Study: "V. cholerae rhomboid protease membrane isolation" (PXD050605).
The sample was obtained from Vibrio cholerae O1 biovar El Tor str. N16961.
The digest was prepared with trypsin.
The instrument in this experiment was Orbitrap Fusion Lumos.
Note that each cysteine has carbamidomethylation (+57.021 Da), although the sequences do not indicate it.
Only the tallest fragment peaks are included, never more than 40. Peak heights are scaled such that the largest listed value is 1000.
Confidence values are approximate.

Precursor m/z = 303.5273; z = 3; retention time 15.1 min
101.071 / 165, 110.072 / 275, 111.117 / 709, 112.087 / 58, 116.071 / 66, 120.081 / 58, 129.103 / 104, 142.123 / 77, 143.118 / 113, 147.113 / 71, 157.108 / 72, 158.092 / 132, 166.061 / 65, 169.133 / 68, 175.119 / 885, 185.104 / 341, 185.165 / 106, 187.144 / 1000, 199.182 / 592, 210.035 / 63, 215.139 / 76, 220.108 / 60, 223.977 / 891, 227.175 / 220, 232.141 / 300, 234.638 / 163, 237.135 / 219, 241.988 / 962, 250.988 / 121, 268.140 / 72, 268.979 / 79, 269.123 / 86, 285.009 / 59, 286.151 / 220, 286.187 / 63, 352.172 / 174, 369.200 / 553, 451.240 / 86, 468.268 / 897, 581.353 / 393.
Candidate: TLLIVHGR
Match probability: 99%
Chemical formula: C41H73N13O10
Calculated mass: 907.5603 Da
Mass error: -0.3 ppm
Explained intensity: 60%
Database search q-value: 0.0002
Protein: Smr domain-containing protein (VC_2222, Q9KPZ0)
Measured neutral mass: 907.560 Da
Residues whose order the peaks leave open: T1-L2
Fragment ions: 110.072: imm H; 112.087: imm R-NH3; 157.108: y1-H2O+; 158.092: y1-NH3+; 175.119: y1+; 185.104: y3++; 187.144: a2+; 199.182: internal LL-CO; 215.139: b2+; 227.175: internal LL; 232.141: y2+; 234.638: y4++; 237.135: internal VH; 352.172: y3-NH3+; 369.200: y3+; 451.240: y4-NH3+; 468.268: y4+; 581.353: y5+